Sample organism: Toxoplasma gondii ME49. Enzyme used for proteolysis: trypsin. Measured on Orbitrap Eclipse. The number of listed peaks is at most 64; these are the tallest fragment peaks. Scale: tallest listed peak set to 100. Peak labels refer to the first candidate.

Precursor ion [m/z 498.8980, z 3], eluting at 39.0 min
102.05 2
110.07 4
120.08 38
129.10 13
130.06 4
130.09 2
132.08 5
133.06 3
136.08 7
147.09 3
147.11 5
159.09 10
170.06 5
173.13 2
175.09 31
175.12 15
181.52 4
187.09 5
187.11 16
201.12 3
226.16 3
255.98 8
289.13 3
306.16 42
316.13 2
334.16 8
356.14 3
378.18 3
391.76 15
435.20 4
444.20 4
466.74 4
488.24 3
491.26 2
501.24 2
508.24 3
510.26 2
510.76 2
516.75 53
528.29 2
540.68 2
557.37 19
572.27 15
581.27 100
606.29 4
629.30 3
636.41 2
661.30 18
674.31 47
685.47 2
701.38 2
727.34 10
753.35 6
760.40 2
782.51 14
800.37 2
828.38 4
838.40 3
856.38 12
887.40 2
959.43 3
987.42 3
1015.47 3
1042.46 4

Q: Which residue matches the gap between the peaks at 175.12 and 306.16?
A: Spacing 131.04 -> methionine (M), residue mass 131.04.

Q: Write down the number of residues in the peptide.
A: It has 12 residues.

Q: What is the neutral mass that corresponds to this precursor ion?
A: The value is 1493.672 Da, the product of (m/z − 1.00728) and 3.

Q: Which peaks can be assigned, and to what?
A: [(175.12, "y1 +R"), (306.16, "y2 +M"), (435.20, "y3 +E"), (661.30, "y5 +PE"), (488.24, "y8++ +ASR"), (516.75, "y9++ +G"), (581.27, "y10++ +E"), (674.31, "y11++ +W"), (334.16, "b2 +FW"), (289.13, "y2-NH3"), (800.37, "y6-NH3"), (887.40, "y7-NH3"), (444.20, "y7-NH3++"), (1015.47, "y9-NH3"), (508.24, "y9-NH3++"), (572.27, "y10-H2O++"), (316.13, "internal WE"), (356.14, "internal PEE"), (102.05, "immonium E"), (120.08, "immonium F"), (159.09, "immonium W")]

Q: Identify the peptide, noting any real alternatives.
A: FWEGASRPEEMR [very strong, 99%]

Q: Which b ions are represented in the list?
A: b2.

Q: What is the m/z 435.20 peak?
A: Ion: y3. m/z: 435.20. Corresponds to the last 3 residues (EMR), charge 1+.

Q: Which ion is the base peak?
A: m/z 581.27 is y10++: the last 10 residues (EGASRPEEMR), charge 2+.